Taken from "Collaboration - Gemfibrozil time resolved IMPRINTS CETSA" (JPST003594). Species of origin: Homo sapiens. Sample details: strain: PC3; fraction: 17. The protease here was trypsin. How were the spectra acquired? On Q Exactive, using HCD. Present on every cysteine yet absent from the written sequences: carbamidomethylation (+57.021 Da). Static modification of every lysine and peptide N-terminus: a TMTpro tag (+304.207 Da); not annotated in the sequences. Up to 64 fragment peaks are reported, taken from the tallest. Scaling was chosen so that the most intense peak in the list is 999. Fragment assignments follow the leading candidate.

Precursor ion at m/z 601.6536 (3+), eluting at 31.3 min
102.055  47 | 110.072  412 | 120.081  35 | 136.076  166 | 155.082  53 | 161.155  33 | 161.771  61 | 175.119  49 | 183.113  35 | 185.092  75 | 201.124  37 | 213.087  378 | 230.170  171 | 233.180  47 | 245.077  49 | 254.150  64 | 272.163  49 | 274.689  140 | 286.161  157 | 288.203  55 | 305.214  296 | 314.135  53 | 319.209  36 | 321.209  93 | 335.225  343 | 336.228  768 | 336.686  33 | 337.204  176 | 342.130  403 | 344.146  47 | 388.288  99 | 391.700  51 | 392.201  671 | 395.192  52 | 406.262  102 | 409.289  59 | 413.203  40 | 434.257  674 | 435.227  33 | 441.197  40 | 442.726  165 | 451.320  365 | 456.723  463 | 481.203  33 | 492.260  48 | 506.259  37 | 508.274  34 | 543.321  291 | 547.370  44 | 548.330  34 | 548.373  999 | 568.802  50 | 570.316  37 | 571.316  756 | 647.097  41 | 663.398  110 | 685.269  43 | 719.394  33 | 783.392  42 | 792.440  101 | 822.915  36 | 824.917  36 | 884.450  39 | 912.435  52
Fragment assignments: y2 = 548.373, b2 = 571.316, b1 = 434.257, b4 2+ = 392.201, b5 2+ = 456.723, immonium H = 110.072, internal-PDE = 342.130, internal-PD = 213.087, y1 = 451.320, tag ion = 305.214, a2 = 543.321, b2 2+ = 286.161, y2 2+ = 274.689, y3 = 663.398, a1 = 406.262, y4 = 792.440, internal-PD-CO = 185.092, b5 = 912.435, internal-DE = 245.077, immonium E = 102.055, internal-DEV = 344.146, internal-PDEVED = 685.269, b4 = 783.392, internal-PDEV = 441.197, b6 2+ = 506.259
Best hit: EHPDEVEDPK - 0.99
PTMs: only the fixed ones | Chemical formula: C66[13C]14H125N15[15N]4O27 | Theoretical neutral mass: 1801.9343 Da | Precursor mass error: +2.6 ppm | Intensity explained: 67% | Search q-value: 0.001 | Protein: Small acidic protein (SMAP, O00193) | Protein positions: 155-164 | Measured neutral mass: 1801.939 Da | Specificity: one end was not made by the enzyme